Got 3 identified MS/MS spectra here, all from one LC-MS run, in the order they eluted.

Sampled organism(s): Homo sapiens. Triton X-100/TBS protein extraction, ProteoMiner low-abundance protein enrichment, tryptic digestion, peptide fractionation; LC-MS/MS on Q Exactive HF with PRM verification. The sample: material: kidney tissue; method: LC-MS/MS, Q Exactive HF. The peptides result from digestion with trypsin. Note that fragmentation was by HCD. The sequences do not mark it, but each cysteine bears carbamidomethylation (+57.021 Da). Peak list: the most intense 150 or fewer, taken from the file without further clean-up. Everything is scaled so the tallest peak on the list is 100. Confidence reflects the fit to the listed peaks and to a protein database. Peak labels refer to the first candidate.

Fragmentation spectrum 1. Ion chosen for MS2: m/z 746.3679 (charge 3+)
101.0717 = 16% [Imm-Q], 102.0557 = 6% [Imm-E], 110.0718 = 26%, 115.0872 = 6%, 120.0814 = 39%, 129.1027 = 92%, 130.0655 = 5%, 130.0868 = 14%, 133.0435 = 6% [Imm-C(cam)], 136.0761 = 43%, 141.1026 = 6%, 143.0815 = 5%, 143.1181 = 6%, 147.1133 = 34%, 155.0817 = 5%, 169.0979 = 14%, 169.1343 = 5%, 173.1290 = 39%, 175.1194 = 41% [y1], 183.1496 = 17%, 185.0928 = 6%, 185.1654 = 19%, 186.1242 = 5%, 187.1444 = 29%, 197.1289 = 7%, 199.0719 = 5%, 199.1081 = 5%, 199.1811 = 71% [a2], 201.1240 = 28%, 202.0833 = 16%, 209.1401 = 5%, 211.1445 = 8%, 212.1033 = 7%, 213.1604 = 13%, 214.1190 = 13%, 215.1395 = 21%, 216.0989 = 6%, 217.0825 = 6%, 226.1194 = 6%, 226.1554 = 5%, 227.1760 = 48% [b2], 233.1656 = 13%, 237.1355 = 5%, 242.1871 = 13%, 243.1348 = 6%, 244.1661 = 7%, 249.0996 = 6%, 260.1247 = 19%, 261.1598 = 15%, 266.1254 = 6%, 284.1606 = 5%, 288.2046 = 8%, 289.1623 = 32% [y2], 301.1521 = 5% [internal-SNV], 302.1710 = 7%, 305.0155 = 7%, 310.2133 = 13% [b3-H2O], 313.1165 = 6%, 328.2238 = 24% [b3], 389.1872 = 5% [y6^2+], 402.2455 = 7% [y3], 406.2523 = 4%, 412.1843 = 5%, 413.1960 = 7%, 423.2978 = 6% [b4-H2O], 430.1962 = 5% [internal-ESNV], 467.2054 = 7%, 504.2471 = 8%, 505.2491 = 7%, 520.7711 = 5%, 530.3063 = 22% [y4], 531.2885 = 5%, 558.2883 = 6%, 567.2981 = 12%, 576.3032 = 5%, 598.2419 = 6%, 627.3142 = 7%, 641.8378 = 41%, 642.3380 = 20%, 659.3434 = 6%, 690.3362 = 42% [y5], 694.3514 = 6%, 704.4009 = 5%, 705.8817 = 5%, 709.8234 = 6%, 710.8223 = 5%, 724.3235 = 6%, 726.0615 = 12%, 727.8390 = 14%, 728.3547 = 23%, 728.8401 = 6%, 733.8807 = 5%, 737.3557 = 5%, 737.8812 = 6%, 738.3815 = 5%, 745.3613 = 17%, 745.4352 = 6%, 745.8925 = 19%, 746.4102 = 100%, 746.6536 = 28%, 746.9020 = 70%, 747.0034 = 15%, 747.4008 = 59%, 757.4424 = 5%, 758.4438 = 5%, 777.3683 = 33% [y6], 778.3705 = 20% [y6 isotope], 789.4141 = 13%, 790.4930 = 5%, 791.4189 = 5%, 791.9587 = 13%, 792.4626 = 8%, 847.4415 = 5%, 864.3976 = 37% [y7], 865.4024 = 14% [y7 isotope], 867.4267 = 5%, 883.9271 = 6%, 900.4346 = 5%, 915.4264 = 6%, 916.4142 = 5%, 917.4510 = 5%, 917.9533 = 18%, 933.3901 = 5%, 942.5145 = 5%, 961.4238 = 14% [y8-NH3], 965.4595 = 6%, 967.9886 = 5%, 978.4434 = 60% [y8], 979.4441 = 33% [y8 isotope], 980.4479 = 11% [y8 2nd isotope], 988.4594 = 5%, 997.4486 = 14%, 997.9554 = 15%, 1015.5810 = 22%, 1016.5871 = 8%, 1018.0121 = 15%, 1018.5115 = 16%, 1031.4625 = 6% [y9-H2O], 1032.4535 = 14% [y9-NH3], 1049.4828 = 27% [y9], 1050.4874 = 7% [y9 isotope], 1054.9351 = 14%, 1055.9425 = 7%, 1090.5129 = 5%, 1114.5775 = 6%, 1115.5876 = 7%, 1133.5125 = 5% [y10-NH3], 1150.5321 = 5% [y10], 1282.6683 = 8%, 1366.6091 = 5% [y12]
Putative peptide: ILTLESNVDTTANSSCQINR as its M+1 isotope, probability 0.90
Mods: only the fixed ones
Bond coverage: 13 of 19

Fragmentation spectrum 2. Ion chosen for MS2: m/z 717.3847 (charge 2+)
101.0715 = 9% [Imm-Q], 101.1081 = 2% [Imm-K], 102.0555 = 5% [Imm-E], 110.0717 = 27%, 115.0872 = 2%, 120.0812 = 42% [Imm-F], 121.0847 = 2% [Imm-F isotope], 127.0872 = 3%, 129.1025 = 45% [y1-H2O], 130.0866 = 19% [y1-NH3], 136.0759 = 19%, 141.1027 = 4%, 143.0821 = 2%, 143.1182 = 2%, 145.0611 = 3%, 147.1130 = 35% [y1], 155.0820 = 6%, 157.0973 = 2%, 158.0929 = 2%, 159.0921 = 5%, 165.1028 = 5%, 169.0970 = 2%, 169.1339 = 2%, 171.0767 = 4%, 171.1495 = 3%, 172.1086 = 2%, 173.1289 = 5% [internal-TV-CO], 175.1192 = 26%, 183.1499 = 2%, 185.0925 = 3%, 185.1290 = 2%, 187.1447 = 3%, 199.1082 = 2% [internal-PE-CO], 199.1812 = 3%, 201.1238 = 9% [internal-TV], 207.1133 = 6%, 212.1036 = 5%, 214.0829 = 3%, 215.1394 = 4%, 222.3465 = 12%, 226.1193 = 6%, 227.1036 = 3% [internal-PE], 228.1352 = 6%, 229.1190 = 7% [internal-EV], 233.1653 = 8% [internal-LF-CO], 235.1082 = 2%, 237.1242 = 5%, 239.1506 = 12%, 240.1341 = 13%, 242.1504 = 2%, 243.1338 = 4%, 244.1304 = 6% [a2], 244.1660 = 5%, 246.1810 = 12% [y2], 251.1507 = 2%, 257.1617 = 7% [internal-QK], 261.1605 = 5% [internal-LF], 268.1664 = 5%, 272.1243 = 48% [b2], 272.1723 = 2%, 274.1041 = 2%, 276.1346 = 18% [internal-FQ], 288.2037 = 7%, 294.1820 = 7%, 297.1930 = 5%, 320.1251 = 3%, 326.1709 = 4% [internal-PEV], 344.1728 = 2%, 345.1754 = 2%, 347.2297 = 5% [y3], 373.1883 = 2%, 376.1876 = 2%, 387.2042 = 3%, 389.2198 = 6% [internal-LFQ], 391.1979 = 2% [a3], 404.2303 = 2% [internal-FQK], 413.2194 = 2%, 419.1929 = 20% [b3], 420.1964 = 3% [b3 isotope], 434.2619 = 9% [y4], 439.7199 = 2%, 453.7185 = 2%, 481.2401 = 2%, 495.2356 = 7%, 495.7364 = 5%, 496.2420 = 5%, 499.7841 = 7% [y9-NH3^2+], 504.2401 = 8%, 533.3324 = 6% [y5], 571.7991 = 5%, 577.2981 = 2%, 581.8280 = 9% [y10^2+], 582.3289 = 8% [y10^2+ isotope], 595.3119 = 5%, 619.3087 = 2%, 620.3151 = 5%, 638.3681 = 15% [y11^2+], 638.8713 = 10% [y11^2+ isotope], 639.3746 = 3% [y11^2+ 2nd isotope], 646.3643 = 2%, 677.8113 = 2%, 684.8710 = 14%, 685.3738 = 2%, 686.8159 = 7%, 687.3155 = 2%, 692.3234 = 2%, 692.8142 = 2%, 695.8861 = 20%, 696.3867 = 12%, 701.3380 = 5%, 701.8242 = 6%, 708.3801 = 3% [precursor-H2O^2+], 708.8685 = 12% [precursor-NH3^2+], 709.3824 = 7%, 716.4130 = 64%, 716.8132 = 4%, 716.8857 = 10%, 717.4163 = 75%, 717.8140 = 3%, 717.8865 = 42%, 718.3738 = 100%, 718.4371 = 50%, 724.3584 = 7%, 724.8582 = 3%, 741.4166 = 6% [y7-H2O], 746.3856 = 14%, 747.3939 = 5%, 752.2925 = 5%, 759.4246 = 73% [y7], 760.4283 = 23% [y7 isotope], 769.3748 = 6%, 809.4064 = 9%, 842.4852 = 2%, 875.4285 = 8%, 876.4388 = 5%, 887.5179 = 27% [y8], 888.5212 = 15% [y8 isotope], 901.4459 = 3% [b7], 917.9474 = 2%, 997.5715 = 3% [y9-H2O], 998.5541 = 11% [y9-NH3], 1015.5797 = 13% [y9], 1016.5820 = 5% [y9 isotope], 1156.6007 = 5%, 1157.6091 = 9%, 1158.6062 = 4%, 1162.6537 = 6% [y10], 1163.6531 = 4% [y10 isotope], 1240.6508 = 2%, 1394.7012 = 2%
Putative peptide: [+43.0058]-DLFQKPEVSTVK, probability 0.99
Mods: carbamylation on the N-terminus
Bond coverage: 10 of 11

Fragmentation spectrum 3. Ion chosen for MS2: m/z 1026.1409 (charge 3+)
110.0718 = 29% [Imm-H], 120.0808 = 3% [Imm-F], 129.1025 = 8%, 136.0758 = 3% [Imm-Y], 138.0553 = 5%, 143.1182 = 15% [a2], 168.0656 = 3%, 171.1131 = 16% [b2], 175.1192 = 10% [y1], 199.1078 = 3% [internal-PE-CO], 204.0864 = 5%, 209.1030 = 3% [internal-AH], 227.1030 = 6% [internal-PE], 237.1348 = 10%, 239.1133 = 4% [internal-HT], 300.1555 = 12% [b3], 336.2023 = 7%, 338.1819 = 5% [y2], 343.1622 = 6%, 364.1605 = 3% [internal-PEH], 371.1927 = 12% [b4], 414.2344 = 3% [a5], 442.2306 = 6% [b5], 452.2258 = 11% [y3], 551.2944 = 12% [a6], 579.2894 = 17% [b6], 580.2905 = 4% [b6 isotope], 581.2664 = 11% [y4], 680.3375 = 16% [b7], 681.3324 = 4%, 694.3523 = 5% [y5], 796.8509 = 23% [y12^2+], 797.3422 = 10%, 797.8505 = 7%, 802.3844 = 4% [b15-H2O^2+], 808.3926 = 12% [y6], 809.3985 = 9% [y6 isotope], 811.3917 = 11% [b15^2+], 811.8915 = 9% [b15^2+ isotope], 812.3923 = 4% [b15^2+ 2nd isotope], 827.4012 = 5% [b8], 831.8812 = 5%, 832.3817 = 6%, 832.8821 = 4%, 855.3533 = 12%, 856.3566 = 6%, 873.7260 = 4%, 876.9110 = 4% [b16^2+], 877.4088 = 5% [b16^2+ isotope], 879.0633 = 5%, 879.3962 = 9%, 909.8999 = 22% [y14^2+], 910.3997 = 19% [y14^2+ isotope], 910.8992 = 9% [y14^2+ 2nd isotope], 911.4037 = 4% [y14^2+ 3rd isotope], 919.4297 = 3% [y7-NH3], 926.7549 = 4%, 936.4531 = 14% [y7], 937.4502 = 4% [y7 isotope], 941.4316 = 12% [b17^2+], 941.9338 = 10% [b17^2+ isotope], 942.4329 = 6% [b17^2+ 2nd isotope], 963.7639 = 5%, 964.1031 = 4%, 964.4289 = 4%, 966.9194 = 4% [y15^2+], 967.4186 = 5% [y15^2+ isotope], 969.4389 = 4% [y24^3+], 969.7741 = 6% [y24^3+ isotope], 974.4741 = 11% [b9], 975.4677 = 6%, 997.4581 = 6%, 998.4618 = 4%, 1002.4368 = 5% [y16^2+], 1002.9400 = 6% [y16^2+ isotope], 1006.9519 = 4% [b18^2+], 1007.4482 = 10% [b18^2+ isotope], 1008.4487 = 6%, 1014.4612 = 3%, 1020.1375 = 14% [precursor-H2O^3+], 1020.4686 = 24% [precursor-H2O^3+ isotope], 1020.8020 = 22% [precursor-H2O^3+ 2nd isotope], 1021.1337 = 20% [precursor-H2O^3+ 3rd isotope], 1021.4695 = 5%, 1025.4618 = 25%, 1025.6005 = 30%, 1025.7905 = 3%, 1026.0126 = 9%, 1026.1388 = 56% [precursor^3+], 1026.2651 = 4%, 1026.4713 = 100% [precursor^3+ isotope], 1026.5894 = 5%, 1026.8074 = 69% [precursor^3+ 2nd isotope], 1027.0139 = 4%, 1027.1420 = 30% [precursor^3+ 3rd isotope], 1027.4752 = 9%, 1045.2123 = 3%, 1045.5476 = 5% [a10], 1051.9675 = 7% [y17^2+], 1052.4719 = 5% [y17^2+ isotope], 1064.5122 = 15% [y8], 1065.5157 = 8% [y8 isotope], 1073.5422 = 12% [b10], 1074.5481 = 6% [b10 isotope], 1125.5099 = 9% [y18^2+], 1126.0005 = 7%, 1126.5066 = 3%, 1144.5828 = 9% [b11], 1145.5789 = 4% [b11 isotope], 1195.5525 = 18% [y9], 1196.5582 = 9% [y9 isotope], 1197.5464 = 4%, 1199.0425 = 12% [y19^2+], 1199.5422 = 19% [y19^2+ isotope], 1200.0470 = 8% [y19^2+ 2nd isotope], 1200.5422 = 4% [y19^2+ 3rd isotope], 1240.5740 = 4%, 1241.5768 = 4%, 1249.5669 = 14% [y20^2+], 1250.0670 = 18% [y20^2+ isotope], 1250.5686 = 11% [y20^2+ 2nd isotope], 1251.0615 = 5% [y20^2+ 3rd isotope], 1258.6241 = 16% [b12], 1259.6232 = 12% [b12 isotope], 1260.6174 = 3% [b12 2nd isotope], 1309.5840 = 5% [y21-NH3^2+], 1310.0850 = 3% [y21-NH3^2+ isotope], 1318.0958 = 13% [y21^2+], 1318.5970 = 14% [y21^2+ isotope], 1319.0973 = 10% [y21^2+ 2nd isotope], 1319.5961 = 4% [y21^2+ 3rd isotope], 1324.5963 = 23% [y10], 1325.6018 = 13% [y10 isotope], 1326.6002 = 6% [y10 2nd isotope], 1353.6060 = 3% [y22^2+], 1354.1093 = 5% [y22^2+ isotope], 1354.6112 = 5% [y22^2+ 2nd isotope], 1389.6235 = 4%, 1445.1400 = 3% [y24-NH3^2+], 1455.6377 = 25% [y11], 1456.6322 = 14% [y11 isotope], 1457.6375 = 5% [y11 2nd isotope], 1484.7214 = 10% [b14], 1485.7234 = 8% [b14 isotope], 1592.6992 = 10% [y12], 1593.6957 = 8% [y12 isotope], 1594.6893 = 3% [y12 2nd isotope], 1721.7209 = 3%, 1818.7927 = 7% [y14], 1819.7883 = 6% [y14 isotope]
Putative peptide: AVEAAHTFFVANPEHMEMQQNIENYR, probability 0.99
Mods: none
Bond coverage: 23 of 25